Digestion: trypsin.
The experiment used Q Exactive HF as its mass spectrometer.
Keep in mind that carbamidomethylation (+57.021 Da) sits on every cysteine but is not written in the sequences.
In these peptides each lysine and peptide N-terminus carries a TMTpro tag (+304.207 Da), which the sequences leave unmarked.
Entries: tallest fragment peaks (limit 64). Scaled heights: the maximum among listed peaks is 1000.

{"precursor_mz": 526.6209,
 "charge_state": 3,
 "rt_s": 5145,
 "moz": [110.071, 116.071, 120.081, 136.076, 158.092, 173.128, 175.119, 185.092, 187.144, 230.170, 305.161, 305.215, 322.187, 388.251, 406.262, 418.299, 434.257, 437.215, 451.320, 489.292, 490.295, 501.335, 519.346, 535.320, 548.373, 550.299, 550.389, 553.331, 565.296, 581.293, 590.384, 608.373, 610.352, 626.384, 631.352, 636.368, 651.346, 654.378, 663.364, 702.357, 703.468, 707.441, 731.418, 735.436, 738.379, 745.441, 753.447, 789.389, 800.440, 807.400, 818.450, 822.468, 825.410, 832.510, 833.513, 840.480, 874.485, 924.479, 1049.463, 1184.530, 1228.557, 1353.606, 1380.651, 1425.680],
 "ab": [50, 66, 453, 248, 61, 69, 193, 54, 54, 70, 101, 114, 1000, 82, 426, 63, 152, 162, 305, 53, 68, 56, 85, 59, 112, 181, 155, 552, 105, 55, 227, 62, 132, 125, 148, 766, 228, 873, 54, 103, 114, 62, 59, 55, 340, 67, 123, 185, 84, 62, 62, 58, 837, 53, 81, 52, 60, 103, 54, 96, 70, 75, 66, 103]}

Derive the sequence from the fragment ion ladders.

The neutral mass of the precursor (m/z 526.6209, 3+) is 1576.841 Da.

The y series goes from the C-terminus, and its starting value is water plus a proton (19.018):
y1 175.119: +156.101 = R
y2 322.187: +147.068 = F
y3 437.215: +115.028 = D
y4 550.299: +113.084 = L/I
y5 651.346: +101.047 = T
y6 738.379: +87.033 = S
y7 825.410: +87.031 = S
y8 924.479: +99.069 = V
What remains between the final y ion and the whole peptide (MH+)? 653.37 = a gap that fits W + Y, after taking off the terminal +304.21 (order open)

From the N-terminus, the b series, with one proton (1.007) as its origin:
b1 406.262: +405.255 = T with the terminal +304.21
b2 553.331: +147.069 = F
b3 654.378: +101.047 = T
b4 753.447: +99.069 = V
b5 840.480: +87.033 = S

The match is TFTVSSTLDFR (calculated mass 1576.842 Da). Caveat: nothing in these steps tells L from I.

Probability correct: 0.99
Assignments: immonium F at 120.081 | y1-NH3 at 158.092 | y1 at 175.119 | y2-NH3 at 305.161 | cleaved tag at 305.215 | y2 at 322.187 | b1 at 406.262 | y3 at 437.215 | b2-H2O at 535.320 | y4 at 550.299 | b2 at 553.331 | a3 at 626.384 | b3-H2O at 636.368 | y5 at 651.346 | b3 at 654.378 | b4-H2O at 735.436 | y6 at 738.379 | b4 at 753.447 | y7-H2O at 807.400 | b5-H2O at 822.468 | y7 at 825.410 | b5 at 840.480 | y8 at 924.479